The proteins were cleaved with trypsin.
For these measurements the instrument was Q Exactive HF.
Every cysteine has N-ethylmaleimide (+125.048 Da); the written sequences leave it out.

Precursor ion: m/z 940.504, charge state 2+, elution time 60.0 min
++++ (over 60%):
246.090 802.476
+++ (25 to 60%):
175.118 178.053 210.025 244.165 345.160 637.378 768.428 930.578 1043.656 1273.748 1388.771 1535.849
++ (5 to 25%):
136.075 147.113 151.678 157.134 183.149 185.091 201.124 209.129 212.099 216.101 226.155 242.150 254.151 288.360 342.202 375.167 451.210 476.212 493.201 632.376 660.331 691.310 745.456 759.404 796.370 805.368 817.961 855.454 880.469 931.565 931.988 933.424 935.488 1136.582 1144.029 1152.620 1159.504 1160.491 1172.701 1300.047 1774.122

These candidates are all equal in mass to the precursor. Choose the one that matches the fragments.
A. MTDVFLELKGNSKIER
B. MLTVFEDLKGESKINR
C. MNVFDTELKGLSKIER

C
Matched fragment ions of the b and y series: 2 for A, 1 for B and 15 for C.

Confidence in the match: high
Peak identities:
y1: 175.118
internal LS: 201.124
b2: 246.090
b3: 345.160
internal NVFD: 476.212
y5: 632.376
y11++: 637.378
y6: 745.456
y13++: 768.428
y7: 802.476
y14++: 817.961
y8: 930.578
precursor-NH3++: 931.988
y9: 1043.656
y10: 1172.701
y11: 1273.748
y12: 1388.771
y13: 1535.849